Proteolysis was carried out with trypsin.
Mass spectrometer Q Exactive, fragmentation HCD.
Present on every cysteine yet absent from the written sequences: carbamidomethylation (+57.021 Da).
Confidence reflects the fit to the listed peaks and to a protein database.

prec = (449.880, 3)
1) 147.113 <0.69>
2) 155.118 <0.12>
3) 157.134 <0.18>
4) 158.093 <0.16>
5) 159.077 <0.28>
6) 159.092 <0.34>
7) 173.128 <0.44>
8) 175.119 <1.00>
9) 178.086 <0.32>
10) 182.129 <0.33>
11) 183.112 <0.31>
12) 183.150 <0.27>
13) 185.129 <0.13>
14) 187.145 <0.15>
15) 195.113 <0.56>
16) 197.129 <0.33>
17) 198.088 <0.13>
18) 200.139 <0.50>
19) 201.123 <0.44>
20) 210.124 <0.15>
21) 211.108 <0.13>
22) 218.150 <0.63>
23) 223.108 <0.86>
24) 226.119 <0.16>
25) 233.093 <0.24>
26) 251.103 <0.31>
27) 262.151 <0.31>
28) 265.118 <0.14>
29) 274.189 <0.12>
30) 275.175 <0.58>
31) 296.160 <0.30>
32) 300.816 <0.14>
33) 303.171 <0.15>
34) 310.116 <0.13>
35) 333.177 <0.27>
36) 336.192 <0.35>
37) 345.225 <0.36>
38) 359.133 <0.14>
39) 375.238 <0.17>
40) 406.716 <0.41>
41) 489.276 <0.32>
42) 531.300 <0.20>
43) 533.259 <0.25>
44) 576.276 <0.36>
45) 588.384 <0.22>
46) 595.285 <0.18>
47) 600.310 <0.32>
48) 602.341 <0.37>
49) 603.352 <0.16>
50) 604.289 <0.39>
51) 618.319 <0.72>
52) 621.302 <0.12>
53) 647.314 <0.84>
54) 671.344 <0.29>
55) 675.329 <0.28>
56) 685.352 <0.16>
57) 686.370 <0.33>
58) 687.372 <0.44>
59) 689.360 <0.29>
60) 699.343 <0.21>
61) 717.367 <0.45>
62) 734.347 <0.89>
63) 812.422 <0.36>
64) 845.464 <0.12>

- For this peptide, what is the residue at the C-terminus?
  Arginine [R].

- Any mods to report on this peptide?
  No, nothing to report.

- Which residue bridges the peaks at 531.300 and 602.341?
  For a gap of 71.041, the match is alanine (A), with residue mass 71.037.

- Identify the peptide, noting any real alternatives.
  ASGDGDKDAWAVR, 99%

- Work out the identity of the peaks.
  175.119 = y1 | 717.367 = y6 | 602.341 = y5 | 345.225 = y3 | 159.092 = imm. W | 159.077 = b2 | 531.300 = y4 | 595.285 = y11^2+ | 158.093 = y1-17 | 198.088 = b3-18 | 274.189 = y2 | 845.464 = y7

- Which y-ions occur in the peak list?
  y1, y2, y3, y4, y5, y6, y7 and y11.

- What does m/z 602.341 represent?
  The peak at m/z 602.341 is the ion y5, which here means the last 5 residues (AWAVR), charge 1+.

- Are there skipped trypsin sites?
  Number missed: 1, directly after K7.